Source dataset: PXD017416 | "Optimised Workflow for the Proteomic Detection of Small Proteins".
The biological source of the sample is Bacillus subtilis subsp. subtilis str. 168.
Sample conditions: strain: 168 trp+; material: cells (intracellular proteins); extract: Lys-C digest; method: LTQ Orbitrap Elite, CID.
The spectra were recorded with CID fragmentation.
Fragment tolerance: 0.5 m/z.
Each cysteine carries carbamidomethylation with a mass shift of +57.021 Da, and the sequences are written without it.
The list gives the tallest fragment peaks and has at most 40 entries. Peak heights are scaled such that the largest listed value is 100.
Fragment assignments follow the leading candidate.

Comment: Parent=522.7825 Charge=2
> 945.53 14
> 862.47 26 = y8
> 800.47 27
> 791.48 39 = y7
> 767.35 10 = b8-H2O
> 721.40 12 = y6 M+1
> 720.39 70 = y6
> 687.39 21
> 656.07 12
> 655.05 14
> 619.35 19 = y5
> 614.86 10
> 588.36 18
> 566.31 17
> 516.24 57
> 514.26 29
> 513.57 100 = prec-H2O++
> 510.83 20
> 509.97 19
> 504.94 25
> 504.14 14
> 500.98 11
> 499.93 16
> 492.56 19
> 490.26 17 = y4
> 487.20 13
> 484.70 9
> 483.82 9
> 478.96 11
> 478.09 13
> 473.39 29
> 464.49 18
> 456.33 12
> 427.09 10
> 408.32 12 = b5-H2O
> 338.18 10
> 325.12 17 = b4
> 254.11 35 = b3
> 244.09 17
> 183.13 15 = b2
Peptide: (+26.02)-VGAATETELK
Estimated probability: 50%
Other candidates: something else (prob. 50%)